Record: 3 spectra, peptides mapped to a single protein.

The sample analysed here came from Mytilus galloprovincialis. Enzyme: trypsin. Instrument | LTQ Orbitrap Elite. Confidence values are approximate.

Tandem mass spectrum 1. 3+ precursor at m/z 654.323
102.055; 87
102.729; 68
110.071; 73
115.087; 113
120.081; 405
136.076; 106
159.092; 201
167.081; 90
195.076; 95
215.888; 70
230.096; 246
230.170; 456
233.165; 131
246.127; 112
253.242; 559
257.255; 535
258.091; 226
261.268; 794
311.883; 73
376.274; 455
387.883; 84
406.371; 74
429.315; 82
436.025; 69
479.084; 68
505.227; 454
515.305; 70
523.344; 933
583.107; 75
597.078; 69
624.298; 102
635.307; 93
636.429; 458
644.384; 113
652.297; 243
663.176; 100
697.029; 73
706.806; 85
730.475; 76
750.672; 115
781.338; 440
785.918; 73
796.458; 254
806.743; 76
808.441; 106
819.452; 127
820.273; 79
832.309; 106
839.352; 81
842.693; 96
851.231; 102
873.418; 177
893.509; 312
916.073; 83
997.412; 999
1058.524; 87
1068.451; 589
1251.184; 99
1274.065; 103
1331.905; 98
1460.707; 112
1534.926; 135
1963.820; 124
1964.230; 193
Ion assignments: 997.412: b6; 523.344: y2; 1068.451: b7; 636.429: y3; 230.170: whole tag; 376.274: y1; 505.227: b2; 781.338: b4; 120.081: imm(F); 893.509: y5; 796.458: y4; 230.096: internal PC[+57.0215]-CO; 652.297: b3; 258.091: internal PC[+57.0215]; 624.298: a3; 102.055: imm(E)
Interpretation: [+229.1629]-C[+57.0215]DFETDAPC[+57.0215]IFK[+229.1629] (confident, 99%)

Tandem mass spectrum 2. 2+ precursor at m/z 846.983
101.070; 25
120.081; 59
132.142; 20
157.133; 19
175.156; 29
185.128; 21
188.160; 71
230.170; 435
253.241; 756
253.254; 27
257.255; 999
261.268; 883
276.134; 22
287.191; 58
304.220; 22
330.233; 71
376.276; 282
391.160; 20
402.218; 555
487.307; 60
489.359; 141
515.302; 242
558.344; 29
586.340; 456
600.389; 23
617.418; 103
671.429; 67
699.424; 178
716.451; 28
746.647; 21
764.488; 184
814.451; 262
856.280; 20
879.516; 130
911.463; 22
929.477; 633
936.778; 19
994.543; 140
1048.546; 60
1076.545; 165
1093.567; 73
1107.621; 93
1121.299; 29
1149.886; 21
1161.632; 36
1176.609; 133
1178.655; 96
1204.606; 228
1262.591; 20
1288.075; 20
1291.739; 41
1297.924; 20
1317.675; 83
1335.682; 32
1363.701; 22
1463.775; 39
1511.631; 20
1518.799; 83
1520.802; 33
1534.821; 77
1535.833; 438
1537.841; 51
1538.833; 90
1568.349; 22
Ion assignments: 929.477: b7; 402.218: b2; 586.340: b4; 230.170: whole tag; 376.276: y1; 814.451: b6; 515.302: b3; 1204.606: b9; 764.488: y4; 699.424: b5; 1076.545: b8; 489.359: y2; 994.543: y6; 1176.609: a9; 879.516: y5; 617.418: y3; 1178.655: y8; 1107.621: y7; 671.429: a5; 1048.546: a8; 487.307: a3; 120.081: imm(F); 287.191: b1; 1291.739: y9; 1161.632: y8-NH3; 558.344: a4; 101.070: imm(Q); 600.389: y3-NH3; 276.134: internal FQ; 911.463: b7-H2O; 185.128: internal IA; 391.160: internal DFQ; 157.133: internal IA-CO
Interpretation: [+229.1629]-GDIAIDDFQLK[+229.1629] (confident, 99%)

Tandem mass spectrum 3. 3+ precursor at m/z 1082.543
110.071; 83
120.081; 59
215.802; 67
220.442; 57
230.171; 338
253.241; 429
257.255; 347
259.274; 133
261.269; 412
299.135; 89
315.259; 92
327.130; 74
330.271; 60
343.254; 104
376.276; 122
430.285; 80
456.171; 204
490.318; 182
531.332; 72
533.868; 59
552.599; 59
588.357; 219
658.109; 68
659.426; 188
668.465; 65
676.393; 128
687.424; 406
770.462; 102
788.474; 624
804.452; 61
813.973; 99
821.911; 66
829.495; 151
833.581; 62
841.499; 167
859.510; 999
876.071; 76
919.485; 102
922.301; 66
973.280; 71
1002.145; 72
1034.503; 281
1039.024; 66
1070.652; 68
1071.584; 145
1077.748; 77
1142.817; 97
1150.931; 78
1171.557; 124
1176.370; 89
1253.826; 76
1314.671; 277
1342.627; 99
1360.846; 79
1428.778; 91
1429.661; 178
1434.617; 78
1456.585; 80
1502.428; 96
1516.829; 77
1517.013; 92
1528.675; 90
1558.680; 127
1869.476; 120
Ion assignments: 859.510: b7; 788.474: b6; 687.424: b5; 230.171: whole tag; 1034.503: y6; 1314.671: b11; 588.357: b4; 456.171: internal PDNE; 659.426: a5; 490.318: y2; 1429.661: y10; 841.499: b7-H2O; 1071.584: b9; 676.393: y3; 1558.680: y11; 1171.557: y7; 376.276: y1; 343.254: b1; 770.462: b6-H2O; 919.485: y5; 1342.627: y9; 315.259: a1; 110.071: imm(H); 430.285: b2; 327.130: internal PDN; 531.332: b3; 804.452: y4; 120.081: imm(F)
Interpretation: [+229.1629]-ISTGVTAPDNELFIESGNHDDQWNK[+229.1629] (confident, 99%)

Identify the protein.
Uncharacterized protein (MGAL_10B032120, A0A8B6CYA5).

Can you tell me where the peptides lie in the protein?
GDIAIDDFQLK (511-521), ISTGVTAPDNELFIESGNHDDQWNK (624-648), CDFETDAPCIFK (696-707).

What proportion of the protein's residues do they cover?
48 of 856 residues (6%).